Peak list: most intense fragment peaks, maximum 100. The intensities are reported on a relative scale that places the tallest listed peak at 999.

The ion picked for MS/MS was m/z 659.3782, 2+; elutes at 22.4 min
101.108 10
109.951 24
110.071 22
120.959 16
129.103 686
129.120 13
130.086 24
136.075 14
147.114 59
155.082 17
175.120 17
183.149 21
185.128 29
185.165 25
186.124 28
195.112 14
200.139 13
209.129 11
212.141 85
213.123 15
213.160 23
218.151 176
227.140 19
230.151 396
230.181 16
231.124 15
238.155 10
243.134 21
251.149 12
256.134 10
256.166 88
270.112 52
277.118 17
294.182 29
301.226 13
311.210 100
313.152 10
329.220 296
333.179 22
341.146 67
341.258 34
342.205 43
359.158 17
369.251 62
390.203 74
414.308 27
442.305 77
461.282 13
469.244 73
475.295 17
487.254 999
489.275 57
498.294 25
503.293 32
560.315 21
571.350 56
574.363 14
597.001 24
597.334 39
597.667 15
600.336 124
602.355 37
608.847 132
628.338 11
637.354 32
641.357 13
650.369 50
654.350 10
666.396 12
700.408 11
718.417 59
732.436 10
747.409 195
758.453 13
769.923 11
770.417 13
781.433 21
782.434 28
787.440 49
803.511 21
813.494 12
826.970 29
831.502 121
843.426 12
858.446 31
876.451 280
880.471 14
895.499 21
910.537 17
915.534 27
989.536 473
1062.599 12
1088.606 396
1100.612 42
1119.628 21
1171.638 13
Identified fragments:
m/z 147.114: y1 +K
m/z 218.151: y2 +A
m/z 333.179: y3 +D
m/z 390.203: y4 +G
m/z 487.254: y5 +P
m/z 600.336: y6 +I
m/z 747.409: y7 +F
m/z 876.451: y8 +E
m/z 989.536: y9 +L
m/z 1088.606: y10 +V
m/z 230.151: b2 +TK
m/z 329.220: b3 +V
m/z 442.305: b4 +L
m/z 571.350: b5 +E
m/z 718.417: b6 +F
m/z 831.502: b7 +I
m/z 1100.612: b10 +PGD
m/z 1171.638: b11 +A
m/z 129.103: y1-H2O
m/z 130.086: y1-NH3
m/z 200.139: y2-H2O
m/z 469.244: y5-H2O
m/z 858.446: y8-H2O
m/z 212.141: b2-H2O
m/z 213.123: b2-NH3
m/z 311.210: b3-H2O
m/z 700.408: b6-H2O
m/z 813.494: b7-H2O
m/z 910.537: b8-H2O
m/z 301.226: a3
m/z 414.308: a4
m/z 803.511: a7
m/z 650.369: prec-H2O^2
m/z 155.082: int. PG
m/z 185.165: int. VL-CO
m/z 213.160: int. VL
m/z 243.134: int. LE
m/z 270.112: int. PGD
m/z 277.118: int. EF
m/z 341.146: int. PGDA
m/z 341.258: int. KVL
m/z 342.205: int. VLE
m/z 489.275: int. VLEF
m/z 503.293: int. LEFI
m/z 101.108: Imm-K
Peptide call: TKVLEFIPGDAK [99%]
Modified residues: none
Elemental formula: C61H100N14O18
Calculated mass: 1316.7340 Da
Mass error: +5.9 ppm
Explained intensity: 82%
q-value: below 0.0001
From protein: Electron transfer flavoprotein subunit alpha (DEACI_2542, A0A8S0WGG4)
Species: Acididesulfobacillus acetoxydans
Order not fixed by the main ion series: T1-K2

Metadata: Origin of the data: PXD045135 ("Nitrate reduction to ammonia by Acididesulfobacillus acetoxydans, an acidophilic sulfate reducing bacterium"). The sample comes from Acididesulfobacillus acetoxydans. The sample: strain: DSM 29876; material: cells; medium: anoxic basal medium with glycerol and yeast extract; time: mid-exponential phase; treatment: nitrate as electron acceptor (20 mM nitrate). Enzymatic digestion was performed using trypsin. Fragmentation: HCD; instrument: Orbitrap Exploris 480.